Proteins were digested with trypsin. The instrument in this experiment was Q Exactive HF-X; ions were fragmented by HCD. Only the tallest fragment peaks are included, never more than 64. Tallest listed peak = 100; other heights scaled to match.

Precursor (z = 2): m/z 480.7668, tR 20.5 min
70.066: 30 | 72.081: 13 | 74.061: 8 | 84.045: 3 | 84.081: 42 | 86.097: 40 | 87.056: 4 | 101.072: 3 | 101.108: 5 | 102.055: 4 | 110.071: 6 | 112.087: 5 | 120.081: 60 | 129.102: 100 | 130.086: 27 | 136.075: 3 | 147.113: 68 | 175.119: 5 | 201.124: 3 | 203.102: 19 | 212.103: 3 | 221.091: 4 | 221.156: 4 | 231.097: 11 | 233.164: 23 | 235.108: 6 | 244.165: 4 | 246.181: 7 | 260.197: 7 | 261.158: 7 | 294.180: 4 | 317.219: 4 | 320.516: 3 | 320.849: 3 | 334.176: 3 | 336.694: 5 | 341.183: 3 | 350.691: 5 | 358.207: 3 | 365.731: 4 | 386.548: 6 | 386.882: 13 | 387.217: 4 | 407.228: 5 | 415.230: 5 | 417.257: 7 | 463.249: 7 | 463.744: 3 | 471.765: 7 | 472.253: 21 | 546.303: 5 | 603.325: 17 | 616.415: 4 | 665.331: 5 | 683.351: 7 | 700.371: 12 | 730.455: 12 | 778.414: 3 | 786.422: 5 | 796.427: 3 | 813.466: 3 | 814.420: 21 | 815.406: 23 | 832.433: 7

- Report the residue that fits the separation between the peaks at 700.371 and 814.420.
  For a gap of 114.049, the match is asparagine (N), with residue mass 114.043.

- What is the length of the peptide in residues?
  Its length is 8 residues.

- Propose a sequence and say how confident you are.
  FLREGPNK
Probability: 99%

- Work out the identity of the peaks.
  P immonium (70.066) | E-H2O immonium (84.045) | K-NH3 immonium (84.081) | L/I immonium (86.097) | N immonium (87.056) | K immonium (101.108) | E immonium (102.055) | R-NH3 immonium (112.087) | F immonium (120.081) | y(1)-H2O (129.102) | y(1)-NH3 (130.086) | y(1) (147.113) | int. PN (212.103) | a(2) (233.164) | b(2) (261.158) | y(3)-NH3 (341.183) | b(6)(2+) (350.691) | y(3) (358.207) | y(7)(2+) (407.228) | y(4) (415.230) | b(3) (417.257) | p-H2O(2+) (471.765) | p-NH3(2+) (472.253) | b(4) (546.303) | b(5) (603.325) | b(6)-NH3 (683.351) | b(6) (700.371) | a(7) (786.422) | y(7)-NH3 (796.427) | y(7) (813.466) | b(7) (814.420)

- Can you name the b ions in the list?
  b2, b3, b4, b5, b6 and b7.

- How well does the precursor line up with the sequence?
  m/z calculated: 480.7667. Resulting error: +0.2 ppm.